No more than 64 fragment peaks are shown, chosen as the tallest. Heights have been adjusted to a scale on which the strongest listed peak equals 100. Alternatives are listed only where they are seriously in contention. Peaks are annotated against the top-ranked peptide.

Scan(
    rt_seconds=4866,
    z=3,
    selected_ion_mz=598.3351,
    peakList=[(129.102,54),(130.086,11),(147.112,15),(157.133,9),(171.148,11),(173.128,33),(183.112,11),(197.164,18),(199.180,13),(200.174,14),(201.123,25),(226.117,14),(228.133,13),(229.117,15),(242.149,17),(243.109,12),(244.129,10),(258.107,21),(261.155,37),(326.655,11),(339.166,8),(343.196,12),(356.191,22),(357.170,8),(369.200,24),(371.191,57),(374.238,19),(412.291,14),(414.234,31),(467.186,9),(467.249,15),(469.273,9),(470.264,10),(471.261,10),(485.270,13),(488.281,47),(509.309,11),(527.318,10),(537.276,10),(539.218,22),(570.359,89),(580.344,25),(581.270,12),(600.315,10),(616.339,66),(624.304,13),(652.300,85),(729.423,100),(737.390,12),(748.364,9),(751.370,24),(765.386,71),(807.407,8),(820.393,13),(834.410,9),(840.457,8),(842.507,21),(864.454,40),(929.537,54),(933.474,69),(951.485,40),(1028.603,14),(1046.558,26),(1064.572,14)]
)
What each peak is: 729.42 = y6; 652.30 = b6; 765.39 = b7; 933.47 = b9-H2O; 616.34 = y5; 129.10 = y1-H2O; 929.54 = y8; 488.28 = y4; 864.45 = b8; 951.49 = b9; 261.16 = y2; 1046.56 = b10-H2O; 201.12 = a2; 356.19 = internal LQN; 842.51 = y7; 374.24 = y3; 242.15 = internal LQ; 147.11 = y1; 229.12 = b2; 1028.60 = y9; 1064.57 = b10; 228.13 = internal NL; 624.30 = a6; 581.27 = b5; 737.39 = a7; 243.11 = internal QN; 130.09 = y1-NH3; 326.66 = b6²⁺; 244.13 = y2-NH3; 748.36 = b7-NH3; 469.27 = internal LLQN; 840.46 = y15²⁺
Call: IN(+0.98)NTHALVSLLQNLNK
Conf.: 0.65
Close rivals: INN(+0.98)THALVSLLQNLNK (confidence 0.35)
Protein match: Cadherin-13 (CDH13, P55290) | Protein positions: 637-652 | Neutral mass: 1791.983 Da

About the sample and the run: The sample was obtained from Homo sapiens. The sample: material: lung tissue; clinical group: adjacent non-malignant lung tissue; method: nanoLC-MS/MS, Q Exactive Plus, data-dependent, label-free. Protein digestion was performed with trypsin. Tandem mass spectra were obtained by HCD.